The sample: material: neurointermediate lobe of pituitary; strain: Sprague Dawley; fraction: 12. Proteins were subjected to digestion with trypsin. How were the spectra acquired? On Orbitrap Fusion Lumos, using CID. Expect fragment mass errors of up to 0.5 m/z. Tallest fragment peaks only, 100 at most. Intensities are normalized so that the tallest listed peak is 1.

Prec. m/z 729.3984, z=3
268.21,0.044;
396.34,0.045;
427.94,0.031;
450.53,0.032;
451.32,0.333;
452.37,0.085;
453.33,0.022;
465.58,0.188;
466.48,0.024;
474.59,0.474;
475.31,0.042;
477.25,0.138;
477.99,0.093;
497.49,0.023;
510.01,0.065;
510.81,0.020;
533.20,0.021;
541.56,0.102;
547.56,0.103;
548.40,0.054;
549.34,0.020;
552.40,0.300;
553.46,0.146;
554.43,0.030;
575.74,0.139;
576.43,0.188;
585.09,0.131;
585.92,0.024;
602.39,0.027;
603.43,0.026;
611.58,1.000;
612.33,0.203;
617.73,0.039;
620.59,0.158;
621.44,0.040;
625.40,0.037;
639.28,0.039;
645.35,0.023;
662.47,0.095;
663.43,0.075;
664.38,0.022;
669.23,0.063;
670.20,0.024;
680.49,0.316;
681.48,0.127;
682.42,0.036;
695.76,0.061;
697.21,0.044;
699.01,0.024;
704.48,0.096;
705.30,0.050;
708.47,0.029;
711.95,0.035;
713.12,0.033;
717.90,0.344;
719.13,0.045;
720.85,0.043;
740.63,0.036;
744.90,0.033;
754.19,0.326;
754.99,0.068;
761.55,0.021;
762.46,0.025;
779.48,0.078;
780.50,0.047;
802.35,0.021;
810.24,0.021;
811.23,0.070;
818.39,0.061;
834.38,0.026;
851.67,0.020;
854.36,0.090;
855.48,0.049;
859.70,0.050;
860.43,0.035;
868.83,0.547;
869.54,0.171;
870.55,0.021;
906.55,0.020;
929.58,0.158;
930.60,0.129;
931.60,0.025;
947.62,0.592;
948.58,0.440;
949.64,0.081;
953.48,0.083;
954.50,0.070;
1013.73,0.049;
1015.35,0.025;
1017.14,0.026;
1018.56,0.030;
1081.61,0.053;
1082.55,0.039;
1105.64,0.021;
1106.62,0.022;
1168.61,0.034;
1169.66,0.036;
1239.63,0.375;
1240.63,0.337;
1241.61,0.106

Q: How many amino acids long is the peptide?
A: Residues: 15.

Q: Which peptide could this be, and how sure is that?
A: [TMTpro]-SC[Carbamidomethyl]SSQVQSAPAVQTK[TMTpro]
Match probability: 99%
Other candidates: -

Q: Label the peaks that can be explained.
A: y1 (451.32), y1 M+1 (452.37), y6^2 (474.59), b6^2 (477.25), y7^2 (510.01), b7^2 (541.56), y2 (552.40), b8-H2O^2 (575.74), b8^2 (585.09), b9-H2O^2 (611.58), b9^2 (620.59), b3 (639.28), y3-H2O (662.47), y3 (680.49), y3 M+1 (681.48), b11^2 (704.48), b12^2 (754.19), y4-H2O (761.55), y4-NH3 (762.46), y4 (779.48), y4 M+1 (780.50), b5 (854.36), b5 M+1 (855.48), b14^2 (868.83), y6-H2O (929.58), y6 (947.62), y6 M+1 (948.58), b6 (953.48), y7 (1018.56), b7 (1081.61), b7 M+1 (1082.55), y8 (1105.64), b8 (1168.61), b9 (1239.63), b9 M+1 (1240.63)

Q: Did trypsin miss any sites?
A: None.

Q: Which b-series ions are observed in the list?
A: b3, b5, b6, b7, b8, b9, b11, b12 and b14.

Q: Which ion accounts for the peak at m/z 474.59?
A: mz=474.59; ion=y6^2; description=the last 6 residues (PAVQTK), charge 2+